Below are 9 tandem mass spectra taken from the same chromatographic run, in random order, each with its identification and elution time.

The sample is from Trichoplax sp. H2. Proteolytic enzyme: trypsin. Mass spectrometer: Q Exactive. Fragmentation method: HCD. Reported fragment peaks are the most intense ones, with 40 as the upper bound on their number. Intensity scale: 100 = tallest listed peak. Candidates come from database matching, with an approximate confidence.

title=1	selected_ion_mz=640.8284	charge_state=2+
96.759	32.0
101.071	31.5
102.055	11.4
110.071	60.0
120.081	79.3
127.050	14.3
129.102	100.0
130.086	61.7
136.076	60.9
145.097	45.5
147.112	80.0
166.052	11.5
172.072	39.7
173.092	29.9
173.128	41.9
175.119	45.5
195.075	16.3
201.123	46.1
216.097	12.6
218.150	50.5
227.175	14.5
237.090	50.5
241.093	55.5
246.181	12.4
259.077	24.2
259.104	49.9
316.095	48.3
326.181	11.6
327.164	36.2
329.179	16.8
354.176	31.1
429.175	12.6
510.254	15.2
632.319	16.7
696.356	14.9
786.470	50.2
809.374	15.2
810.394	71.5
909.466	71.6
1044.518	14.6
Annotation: y1 +K at 147.112; y2 +A at 218.150; y4 +YE at 510.254; y6 +SV at 696.356; y7 +N at 810.394; y8 +V at 909.466; b2 +GN at 172.072; b3 +S at 259.104; y1-H2O at 129.102; y1-NH3 at 130.086; y2-NH3 at 201.123; y3-H2O at 329.179; b3-H2O at 241.093; b4-H2O at 354.176; p-NH3^2 at 632.319; immonium E at 102.055; immonium Y at 136.076
Putative peptide: GNSLVNSVYEAK
How sure: confident
Retention time: 123.6 min

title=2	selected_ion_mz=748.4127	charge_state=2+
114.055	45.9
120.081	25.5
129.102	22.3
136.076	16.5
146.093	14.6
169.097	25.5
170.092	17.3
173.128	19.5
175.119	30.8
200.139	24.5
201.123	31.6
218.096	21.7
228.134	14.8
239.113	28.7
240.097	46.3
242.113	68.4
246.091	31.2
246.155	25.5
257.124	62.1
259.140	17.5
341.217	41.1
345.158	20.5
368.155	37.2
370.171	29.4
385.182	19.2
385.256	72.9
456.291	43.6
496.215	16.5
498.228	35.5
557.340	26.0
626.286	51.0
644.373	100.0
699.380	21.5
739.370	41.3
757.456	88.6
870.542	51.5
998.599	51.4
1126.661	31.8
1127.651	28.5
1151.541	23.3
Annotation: y1 +R at 175.119; y3 +PI at 385.256; y4 +A at 456.291; y5 +T at 557.340; y6 +S at 644.373; y7 +I at 757.456; y8 +I at 870.542; y9 +Q at 998.599; y10 +Q at 1126.661; b1 +[Acetyl]-A at 114.055; b2 +Q at 242.113; b3 +Q at 370.171; b4 +Q at 498.228; b5 +Q at 626.286; b6 +I at 739.370; AP internal at 169.097; IS-CO internal at 173.128; IS internal at 201.123; QQ internal at 257.124; QQQ internal at 385.182
Putative peptide: [Acetyl]-AQQQQIISTAPIR
How sure: confident
Retention time: 209.8 min

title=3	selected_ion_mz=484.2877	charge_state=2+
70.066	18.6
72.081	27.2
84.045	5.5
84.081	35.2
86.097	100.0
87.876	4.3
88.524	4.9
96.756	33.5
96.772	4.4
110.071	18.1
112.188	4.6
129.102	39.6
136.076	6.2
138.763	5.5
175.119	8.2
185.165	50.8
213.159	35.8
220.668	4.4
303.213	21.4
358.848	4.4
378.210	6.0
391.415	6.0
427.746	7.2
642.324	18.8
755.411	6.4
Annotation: y1 +R at 175.119; y2 +K at 303.213; y5 +SHD at 642.324; y6 +L at 755.411; y6^2 at 378.210; y7^2 +V at 427.746; b2 +LV at 213.159; a2 at 185.165; immonium V at 72.081; immonium K-NH3 at 84.081; immonium L/I at 86.097; immonium H at 110.071
Putative peptide: LVLSHDKR
How sure: confident
Retention time: 38.8 min

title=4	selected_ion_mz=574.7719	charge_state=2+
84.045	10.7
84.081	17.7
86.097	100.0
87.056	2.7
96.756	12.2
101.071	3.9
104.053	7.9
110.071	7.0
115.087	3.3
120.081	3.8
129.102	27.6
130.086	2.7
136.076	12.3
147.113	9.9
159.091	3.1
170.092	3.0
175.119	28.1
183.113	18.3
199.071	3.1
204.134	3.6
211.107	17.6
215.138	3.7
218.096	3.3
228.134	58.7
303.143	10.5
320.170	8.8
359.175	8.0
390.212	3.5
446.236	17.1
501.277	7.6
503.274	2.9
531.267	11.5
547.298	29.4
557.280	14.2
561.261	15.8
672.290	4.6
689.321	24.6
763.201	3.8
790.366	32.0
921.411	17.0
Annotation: y1 +R at 175.119; y4 +AAE at 446.236; y5 +D at 561.261; y6 +Q at 689.321; y7 +T at 790.366; y8 +M at 921.411; b2 +LN at 228.134; b3 +M at 359.175; y6-NH3 at 672.290; b2-NH3 at 211.107; immonium E-H2O at 84.045; immonium L/I at 86.097; immonium N at 87.056; immonium Q at 101.071; immonium M at 104.053
Putative peptide: LNMTQDAAER
How sure: confident
Retention time: 63.3 min

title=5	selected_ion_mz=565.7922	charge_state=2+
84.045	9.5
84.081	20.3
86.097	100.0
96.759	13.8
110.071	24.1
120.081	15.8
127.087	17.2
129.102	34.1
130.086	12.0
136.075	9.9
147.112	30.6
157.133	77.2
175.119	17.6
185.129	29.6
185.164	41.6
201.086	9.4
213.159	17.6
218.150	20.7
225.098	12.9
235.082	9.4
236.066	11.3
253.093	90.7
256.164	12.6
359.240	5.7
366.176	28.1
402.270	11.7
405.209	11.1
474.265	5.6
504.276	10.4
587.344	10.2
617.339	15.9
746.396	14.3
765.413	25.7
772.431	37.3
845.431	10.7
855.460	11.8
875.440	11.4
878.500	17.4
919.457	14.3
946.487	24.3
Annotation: y1 +K at 147.112; y2 +A at 218.150; y4 +LA at 402.270; y7 +FTD at 765.413; y8 +L at 878.500; b2 +DH at 253.093; b3 +L at 366.176; y1-H2O at 129.102; y1-NH3 at 130.086; b2-H2O at 235.082; a2 at 225.098; LA-CO internal at 157.133; LA internal at 185.129; LAA internal at 256.164; immonium K-NH3 at 84.081; immonium L/I at 86.097; immonium H at 110.071; immonium F at 120.081
Putative peptide: DHLFTDLAAK
How sure: fairly confident
Retention time: 136.5 min

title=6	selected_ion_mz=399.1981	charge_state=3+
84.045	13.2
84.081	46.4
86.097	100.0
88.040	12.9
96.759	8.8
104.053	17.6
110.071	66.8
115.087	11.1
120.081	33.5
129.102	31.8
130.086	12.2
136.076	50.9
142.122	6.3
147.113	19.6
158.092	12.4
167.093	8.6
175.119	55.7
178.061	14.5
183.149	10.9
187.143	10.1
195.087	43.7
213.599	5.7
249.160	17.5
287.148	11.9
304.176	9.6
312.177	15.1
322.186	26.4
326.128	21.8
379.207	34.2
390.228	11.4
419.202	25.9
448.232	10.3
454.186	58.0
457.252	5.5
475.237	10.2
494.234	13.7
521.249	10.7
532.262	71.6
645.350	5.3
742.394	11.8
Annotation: y1 +R at 175.119; y2 +H at 312.177; y3 +Y at 475.237; y4 +G at 532.262; y5 +L at 645.350; y6 +P at 742.394; b2 +GH at 195.087; b3 +M at 326.128; b4 +Q at 454.186; y1-NH3 at 158.092; a2 at 167.093; immonium Q-NH3 at 84.045; immonium L/I at 86.097; immonium M at 104.053; immonium H at 110.071; immonium Y at 136.076
Putative peptide: GHMQPLGYHR
How sure: confident
Retention time: 47.8 min

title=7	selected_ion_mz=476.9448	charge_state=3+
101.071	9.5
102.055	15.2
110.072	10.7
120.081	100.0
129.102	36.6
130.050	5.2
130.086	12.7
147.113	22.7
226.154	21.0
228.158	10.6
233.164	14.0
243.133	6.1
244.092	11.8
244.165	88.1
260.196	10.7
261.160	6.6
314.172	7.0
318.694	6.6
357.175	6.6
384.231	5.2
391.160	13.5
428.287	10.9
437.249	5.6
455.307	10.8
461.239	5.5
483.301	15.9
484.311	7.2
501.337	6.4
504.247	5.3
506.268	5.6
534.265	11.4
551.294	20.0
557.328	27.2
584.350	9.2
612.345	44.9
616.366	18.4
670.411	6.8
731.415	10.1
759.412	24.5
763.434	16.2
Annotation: y1 +K at 147.113; y2 +P at 244.165; y4 +AI at 428.287; y5 +E at 557.328; y6 +I at 670.411; b4 at 384.231; b5 +V at 483.301; b6 +E at 612.345; b7 +F at 759.412; y1-H2O at 129.102; y1-NH3 at 130.086; y2-H2O at 226.154; a5 at 455.307; a6 at 584.350; a7 at 731.415; FI-CO internal at 233.164; IE internal at 243.133; FI internal at 261.160; IEA internal at 314.172; FIEA internal at 461.239; immonium E at 102.055; immonium F at 120.081
Putative peptide: LRGGVEFIEAIPK
How sure: confident
Retention time: 383.1 min

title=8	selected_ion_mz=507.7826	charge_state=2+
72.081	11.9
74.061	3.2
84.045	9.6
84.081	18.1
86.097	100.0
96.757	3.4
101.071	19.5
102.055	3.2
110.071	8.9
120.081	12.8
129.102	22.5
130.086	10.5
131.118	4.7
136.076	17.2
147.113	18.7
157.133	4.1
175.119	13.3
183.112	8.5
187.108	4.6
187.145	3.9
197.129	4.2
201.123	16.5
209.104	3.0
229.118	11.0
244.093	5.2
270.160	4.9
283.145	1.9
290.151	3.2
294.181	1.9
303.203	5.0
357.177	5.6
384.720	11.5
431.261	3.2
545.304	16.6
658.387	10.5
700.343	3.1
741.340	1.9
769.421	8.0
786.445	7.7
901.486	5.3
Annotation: y1 +K at 147.113; y3 +GV at 303.203; y4 +Q at 431.261; y5 +N at 545.304; y6 +L at 658.387; y7 +Q at 786.445; b2 +LD at 229.118; b3 +Q at 357.177; y1-H2O at 129.102; y1-NH3 at 130.086; y7-NH3 at 769.421; a2 at 201.123; DQ internal at 244.093; immonium V at 72.081; immonium Q-NH3 at 84.045; immonium K-NH3 at 84.081; immonium L/I at 86.097; immonium Q at 101.071
Putative peptide: LDQLNQGVK
How sure: confident
Retention time: 63.3 min

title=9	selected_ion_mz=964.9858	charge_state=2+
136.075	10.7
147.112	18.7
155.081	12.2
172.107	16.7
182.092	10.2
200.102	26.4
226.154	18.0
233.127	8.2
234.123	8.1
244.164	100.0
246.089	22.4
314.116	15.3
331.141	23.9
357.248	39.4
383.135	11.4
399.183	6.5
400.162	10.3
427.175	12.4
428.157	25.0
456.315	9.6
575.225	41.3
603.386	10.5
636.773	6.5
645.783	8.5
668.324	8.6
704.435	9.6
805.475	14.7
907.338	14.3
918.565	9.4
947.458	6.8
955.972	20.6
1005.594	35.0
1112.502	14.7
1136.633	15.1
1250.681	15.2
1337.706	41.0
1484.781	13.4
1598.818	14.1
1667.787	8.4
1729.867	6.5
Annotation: y1 +K at 147.112; y2 +P at 244.164; y3 +L at 357.248; y4 +V at 456.315; y5 +F at 603.386; y6 +T at 704.435; y7 +T at 805.475; y8 +L at 918.565; y9 +S at 1005.594; y10 +M at 1136.633; y11 +N at 1250.681; y12 +S at 1337.706; y13 +F at 1484.781; y14 +N at 1598.818; y15 +M at 1729.867; b2 +QA at 200.102; b3 +M at 331.141; y2-H2O at 226.154; b2-H2O at 182.092; b3-NH3 at 314.116; b4-H2O at 427.175; b4-NH3 at 428.157; b5-NH3 at 575.225; b8-NH3 at 907.338; b15-H2O at 1667.787; a2 at 172.107; p-H2O^2 at 955.972; MN internal at 246.089
Putative peptide: QAMNFSNMSLTTFVLPK
How sure: confident
Retention time: 397.8 min